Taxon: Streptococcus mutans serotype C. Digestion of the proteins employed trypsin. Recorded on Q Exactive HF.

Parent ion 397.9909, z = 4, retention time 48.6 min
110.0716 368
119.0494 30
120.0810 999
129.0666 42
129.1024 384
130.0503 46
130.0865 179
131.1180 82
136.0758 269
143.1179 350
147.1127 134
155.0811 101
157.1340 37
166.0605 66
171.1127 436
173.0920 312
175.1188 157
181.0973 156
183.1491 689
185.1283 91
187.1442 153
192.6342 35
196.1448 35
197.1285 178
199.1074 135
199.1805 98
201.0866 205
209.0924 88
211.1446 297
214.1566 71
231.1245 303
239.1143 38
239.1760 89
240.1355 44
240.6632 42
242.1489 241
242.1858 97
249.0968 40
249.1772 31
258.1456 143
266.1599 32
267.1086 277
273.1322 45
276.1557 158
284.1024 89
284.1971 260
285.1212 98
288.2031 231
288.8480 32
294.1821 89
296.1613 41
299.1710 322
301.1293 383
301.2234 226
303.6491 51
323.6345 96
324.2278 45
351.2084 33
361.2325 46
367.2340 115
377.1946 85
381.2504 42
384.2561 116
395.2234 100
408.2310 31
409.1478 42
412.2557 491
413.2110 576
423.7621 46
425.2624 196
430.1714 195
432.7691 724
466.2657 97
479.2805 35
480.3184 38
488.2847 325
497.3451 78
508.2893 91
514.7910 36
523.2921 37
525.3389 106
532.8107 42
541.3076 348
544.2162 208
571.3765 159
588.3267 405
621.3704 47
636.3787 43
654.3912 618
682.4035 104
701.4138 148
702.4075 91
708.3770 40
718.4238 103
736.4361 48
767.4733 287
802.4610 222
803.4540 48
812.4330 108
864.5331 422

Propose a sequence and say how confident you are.
IGLQIAEPIIKHEK - 0.99

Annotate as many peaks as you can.
432.7691: y7²⁺, 654.3912: y5, 413.2110: y3, 412.2557: b4, 171.1127: b2, 864.5331: y7, 129.1024: y1-H2O, 110.0716: imm(H), 143.1179: a2, 541.3076: y4, 488.2847: y8-H2O²⁺, 299.1710: int(GLQ), 767.4733: y6, 284.1971: b3, 130.0865: y1-NH3, 276.1557: y2, 701.4138: y12-NH3²⁺, 258.1456: y2-H2O, 147.1127: y1, 525.3389: b5, 718.4238: int(PIIKHE), 395.2234: b4-NH3, 508.2893: int(IKHE), 497.3451: a5, 423.7621: y7-H2O²⁺, 324.2278: int(PII), 636.3787: y5-H2O, 532.8107: y9²⁺, 523.2921: y4-H2O, 288.8480: y7³⁺

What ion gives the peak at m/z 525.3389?
At m/z 525.3389: b5, corresponding to the first 5 residues (IGLQI), charge 1+.